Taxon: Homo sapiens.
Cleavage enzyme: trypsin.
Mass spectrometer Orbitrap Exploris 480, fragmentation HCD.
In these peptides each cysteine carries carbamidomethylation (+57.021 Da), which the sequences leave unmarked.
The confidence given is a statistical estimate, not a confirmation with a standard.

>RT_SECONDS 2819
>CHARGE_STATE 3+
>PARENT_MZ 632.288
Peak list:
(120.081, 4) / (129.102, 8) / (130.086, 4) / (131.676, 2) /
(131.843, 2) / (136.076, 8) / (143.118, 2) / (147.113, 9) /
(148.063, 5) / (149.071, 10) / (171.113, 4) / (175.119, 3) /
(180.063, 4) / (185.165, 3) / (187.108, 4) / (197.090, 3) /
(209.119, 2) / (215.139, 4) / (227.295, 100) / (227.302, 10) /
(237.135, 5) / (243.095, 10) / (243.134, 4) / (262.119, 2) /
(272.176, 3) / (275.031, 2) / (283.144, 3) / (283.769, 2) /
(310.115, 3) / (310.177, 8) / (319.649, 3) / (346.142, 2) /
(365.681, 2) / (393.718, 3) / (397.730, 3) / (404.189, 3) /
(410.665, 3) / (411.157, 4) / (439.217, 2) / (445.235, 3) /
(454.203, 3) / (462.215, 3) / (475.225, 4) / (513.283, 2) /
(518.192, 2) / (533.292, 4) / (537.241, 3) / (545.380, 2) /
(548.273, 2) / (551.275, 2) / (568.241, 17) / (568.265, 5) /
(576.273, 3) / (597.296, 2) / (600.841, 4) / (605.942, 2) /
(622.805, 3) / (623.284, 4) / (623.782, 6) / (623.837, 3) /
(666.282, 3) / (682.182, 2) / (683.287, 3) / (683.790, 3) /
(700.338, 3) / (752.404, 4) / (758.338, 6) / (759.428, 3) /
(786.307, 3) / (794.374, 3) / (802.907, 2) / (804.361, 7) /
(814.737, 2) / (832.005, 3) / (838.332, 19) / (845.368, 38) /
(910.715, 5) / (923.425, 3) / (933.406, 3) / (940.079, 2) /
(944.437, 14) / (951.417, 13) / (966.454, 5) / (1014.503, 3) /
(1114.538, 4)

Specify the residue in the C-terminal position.
It is lysine (K).

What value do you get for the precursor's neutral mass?
The expression (m/z − 1.00728) × 3 evaluates to 1893.842 Da.

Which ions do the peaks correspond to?
y1 +K 147.11 | y2 +Y 310.18 | y3 +E 439.22 | y4 +E 568.27 | y5 +W(+3.99) 758.34 | y6 +S 845.37 | y7 +V 944.44 | y9 +GL 1114.54 | b3 +GHD 310.12 | b5 +LN 537.24 | b6 +E 666.28 | b8 +DG 838.33 | b9 +L 951.42 | y1-H2O 129.10 | y1-NH3 130.09 | b8-H2O(2+) 410.67 | b8-NH3(2+) 411.16 | b9-H2O 933.41 | a9 923.43 | imm Y 136.08

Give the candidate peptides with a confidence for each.
GHDLNEDGLVSW(+3.99)EEYK
Chance of being right: 90%

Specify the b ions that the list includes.
b3, b5, b6, b8 and b9.

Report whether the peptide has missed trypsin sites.
No site was missed.

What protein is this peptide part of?
Calumenin (CALU, O43852), residues 115 to 130.